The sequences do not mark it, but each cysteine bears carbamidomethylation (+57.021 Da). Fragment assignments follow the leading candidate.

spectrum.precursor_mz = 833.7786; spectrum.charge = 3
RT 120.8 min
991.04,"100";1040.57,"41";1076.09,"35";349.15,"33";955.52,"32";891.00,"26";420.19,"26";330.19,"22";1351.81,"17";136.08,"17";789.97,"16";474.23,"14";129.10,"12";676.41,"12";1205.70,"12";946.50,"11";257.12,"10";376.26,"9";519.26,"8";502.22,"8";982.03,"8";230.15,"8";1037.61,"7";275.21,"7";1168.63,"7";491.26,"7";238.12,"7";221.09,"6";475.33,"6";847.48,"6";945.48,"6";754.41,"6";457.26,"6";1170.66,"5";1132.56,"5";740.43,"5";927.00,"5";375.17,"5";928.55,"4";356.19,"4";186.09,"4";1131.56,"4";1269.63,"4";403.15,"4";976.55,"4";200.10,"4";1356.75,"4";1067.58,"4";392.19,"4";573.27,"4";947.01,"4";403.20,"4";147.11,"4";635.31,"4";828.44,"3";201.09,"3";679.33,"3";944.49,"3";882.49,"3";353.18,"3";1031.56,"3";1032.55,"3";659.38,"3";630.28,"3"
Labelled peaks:
| m/z | ion |
|---|---|
| 147.11 | y1 +K |
| 275.21 | y2 +K |
| 376.26 | y3 +T |
| 475.33 | y4 +V |
| 928.55 | y8 |
| 1351.81 | y12 |
| 676.41 | y12^2 |
| 740.43 | y13^2 +Q |
| 789.97 | y14^2 +V |
| 847.48 | y15^2 +D |
| 891.00 | y16^2 +S |
| 955.52 | y17^2 +E |
| 991.04 | y18^2 +A |
| 1040.57 | y19^2 +V |
| 1076.09 | y20^2 +A |
| 1168.63 | y22^2 +GQ |
| 221.09 | b2 +YG |
| 349.15 | b3 +Q |
| 420.19 | b4 +A |
| 519.26 | b5 +V |
| 129.10 | y1-H2O |
| 882.49 | y16-NH3^2 |
| 947.01 | y17-NH3^2 |
| 982.03 | y18-H2O^2 |
| 1031.56 | y19-H2O^2 |
| 1067.58 | y20-NH3^2 |
| 573.27 | b6-NH3 |
| 392.19 | a4 |
| 491.26 | a5 |
| 186.09 | int GQ |
| 200.10 | int QA |
| 201.09 | int AE |
| 230.15 | int TK |
| 257.12 | int GQA |
| 356.19 | int GQAV |
| 136.08 | imm. Y |
Assignment: YGQAVAESDVQPLGRPNIEVTKK
Estimated confidence: almost certain
Close rivals: -
Mass error: +0.4 ppm
Intensity explained: 75%
Cleavages seen: 16 of 22
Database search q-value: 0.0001
Precursor neutral mass: 2498.314 Da
Residues whose order the peaks leave open: P12-R15, P16-E19

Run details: Derived from Mycobacterium tuberculosis H37Rv. Proteins were digested with trypsin. The mass spectrometer was Orbitrap Eclipse.